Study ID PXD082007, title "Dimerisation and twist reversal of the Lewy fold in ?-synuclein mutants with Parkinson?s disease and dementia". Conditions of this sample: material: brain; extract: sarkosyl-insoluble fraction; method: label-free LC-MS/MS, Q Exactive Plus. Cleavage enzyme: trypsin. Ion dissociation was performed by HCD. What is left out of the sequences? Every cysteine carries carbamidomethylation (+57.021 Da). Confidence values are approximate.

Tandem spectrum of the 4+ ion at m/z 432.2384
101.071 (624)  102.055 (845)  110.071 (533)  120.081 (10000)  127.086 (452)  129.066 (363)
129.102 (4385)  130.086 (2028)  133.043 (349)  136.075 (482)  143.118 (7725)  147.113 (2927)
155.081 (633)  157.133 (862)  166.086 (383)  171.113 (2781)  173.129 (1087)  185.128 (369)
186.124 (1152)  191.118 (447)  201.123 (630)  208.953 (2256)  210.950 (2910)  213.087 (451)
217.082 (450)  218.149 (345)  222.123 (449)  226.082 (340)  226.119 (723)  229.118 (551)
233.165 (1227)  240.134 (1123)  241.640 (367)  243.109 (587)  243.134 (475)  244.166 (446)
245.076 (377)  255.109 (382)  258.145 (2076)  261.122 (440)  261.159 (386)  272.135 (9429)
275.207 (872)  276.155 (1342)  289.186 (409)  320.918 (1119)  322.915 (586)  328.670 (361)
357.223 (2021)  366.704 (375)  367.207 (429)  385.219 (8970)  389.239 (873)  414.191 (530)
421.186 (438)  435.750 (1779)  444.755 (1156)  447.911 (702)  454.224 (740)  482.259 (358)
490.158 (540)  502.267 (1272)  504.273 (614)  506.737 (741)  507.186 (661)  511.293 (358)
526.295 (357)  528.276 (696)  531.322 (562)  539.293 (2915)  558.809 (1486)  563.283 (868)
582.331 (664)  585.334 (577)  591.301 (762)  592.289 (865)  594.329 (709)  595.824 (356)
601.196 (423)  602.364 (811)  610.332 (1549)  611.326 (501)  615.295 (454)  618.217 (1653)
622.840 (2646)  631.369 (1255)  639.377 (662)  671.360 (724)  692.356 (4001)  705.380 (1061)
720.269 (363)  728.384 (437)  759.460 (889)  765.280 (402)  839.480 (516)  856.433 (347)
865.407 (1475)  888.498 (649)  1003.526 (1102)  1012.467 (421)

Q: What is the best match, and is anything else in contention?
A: RDLPGALDEKELIEK (0.99)

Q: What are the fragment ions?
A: 272.135 -> b2; 385.219 -> b3; 129.102 -> y1-H2O; 147.113 -> y1; 539.293 -> b5; 622.840 -> y11++; 258.145 -> y2-H2O; 130.086 -> y1-NH3; 357.223 -> a3; 435.750 -> y7-H2O++; 610.332 -> b6; 558.809 -> y9++; 276.155 -> y2; 502.267 -> y8++; 631.369 -> y5; 444.755 -> y7++; 1003.526 -> y8; 759.460 -> y6; 389.239 -> y3; 157.133 -> int AL-CO; 102.055 -> Imm-E; 671.360 -> y12++; 226.119 -> int PGA; 594.329 -> y10++; 447.911 -> y12+++; 582.331 -> a6; 888.498 -> y7; 155.081 -> int PG; 201.123 -> int DL-CO; 101.071 -> int GA-CO; 229.118 -> int DL; 243.134 -> int EL; 127.086 -> int PG-CO; 217.082 -> int DE-CO; 367.207 -> b3-H2O; 255.109 -> b2-NH3; 245.076 -> int DE; 185.128 -> int AL; 241.640 -> b4++; 129.066 -> int GA